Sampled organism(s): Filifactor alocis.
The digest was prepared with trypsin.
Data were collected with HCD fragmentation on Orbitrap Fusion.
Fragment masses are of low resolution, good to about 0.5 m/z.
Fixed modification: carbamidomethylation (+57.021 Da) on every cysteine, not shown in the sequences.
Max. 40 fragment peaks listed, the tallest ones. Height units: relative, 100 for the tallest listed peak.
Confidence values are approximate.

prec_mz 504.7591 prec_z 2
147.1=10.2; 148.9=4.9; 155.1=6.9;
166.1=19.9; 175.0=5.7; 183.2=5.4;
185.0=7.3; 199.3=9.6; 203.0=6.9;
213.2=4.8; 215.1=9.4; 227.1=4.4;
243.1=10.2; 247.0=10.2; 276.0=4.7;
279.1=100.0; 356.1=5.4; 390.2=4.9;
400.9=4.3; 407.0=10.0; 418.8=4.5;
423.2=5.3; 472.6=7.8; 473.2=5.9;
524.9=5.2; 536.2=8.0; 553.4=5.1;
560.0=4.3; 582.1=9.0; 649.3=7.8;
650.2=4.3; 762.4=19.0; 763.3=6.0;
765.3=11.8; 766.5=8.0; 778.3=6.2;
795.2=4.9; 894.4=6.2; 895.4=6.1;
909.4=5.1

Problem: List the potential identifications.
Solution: VM(+15.99)LLEMEK
Probability correct: 0.99

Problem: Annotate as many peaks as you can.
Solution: 147.1 is y1, 276.0 is y2, 407.0 is y3, 536.2 is y4, 649.3 is y5, 762.4 is y6, 909.4 is y7, 247.0 is b2, 473.2 is b4, 390.2 is y3-NH3, 650.2 is y5 M+1, 763.3 is y6 M+1

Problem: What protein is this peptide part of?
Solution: Cysteine synthase (cysK, D6GPW2), residues 49 to 56.

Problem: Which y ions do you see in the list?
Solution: y1, y2, y3, y4, y5, y6 and y7.

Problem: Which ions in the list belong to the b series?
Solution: b2 and b4.

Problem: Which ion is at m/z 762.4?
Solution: m/z 762.4 corresponds to y6, i.e. the last 6 residues (LLEMEK), charge 1+.